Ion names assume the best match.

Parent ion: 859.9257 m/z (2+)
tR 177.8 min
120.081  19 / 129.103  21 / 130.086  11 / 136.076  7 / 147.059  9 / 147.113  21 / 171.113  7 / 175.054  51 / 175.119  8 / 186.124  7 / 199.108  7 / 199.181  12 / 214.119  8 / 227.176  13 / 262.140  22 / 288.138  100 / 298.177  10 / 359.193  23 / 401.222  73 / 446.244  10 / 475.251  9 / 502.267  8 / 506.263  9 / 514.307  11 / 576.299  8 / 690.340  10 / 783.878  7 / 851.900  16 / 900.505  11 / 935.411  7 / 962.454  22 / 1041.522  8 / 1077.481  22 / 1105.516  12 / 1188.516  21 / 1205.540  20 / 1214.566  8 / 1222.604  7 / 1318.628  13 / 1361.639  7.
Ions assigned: y1 +K (147.113), y2 +D (262.140), y4 +NV (475.251), y5 +T (576.299), y6 +N (690.340), y9 +GSQ (962.454), y10 +D (1077.481), y11 +Q (1205.540), y12 +I (1318.628), b1 +[Carbamyl]-M (175.054), b2 +I (288.138), b3 +L (401.222), b4 +I (514.307), y1-H2O (129.103), y1-NH3 (130.086), y11-NH3 (1188.516), a1 (147.059), int NV-CO (186.124), int IL-CO (199.181), int NV (214.119), int IL (227.176)
Rank 1: [Carbamyl]-MILIQDGSQNTNVDK (confidence 99%)
Modified residues: carbamylation on the N-terminus | Formula: C70H119N21O27S | Matched intensity: 72% | Protein: Far upstream element-binding protein 2 (KHSRP, Q92945) | Precursor neutral mass: 1717.837 Da

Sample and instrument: Species of origin: Homo sapiens. Sample conditions: material: cell line; strain: SNU119. The digest was prepared with trypsin. Peptides were fragmented with HCD.